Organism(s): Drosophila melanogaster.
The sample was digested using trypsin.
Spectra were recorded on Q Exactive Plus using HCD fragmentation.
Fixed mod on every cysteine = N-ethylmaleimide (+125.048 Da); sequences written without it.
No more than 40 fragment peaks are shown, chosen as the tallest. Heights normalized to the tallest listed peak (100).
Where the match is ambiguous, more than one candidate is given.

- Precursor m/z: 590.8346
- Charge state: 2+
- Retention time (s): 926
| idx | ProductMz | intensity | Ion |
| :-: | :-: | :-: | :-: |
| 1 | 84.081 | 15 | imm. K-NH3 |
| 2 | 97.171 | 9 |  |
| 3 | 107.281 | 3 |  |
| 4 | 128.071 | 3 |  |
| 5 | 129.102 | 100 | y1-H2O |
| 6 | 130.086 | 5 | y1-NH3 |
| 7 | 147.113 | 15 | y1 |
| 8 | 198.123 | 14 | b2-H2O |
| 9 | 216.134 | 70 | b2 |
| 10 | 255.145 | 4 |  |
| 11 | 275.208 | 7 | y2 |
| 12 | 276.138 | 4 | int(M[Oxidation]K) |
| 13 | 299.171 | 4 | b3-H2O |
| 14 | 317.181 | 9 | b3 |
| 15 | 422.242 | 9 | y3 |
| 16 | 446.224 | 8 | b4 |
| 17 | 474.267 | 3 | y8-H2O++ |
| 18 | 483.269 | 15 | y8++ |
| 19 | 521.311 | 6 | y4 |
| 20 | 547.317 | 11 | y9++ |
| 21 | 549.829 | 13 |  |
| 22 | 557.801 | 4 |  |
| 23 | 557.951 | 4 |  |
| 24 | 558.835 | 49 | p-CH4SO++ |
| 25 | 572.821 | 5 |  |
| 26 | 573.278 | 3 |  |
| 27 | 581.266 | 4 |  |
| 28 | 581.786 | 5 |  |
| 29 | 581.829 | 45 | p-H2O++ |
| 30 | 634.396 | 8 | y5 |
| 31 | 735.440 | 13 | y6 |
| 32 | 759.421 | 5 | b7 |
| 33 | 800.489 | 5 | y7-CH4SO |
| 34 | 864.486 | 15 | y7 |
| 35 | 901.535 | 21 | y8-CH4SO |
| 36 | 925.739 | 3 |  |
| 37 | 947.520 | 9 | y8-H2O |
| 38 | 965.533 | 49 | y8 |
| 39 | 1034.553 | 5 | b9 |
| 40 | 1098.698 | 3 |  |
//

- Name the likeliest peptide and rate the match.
  SKTETLVM[Oxidation]KK (prob. 0.99)

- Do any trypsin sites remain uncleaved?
  The peptide has 2, after K2 and K9.

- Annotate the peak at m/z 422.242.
  The peak at m/z 422.242 is the ion y3, which here means the last 3 residues (MKK), charge 1+.

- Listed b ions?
  b2, b3, b4, b7 and b9.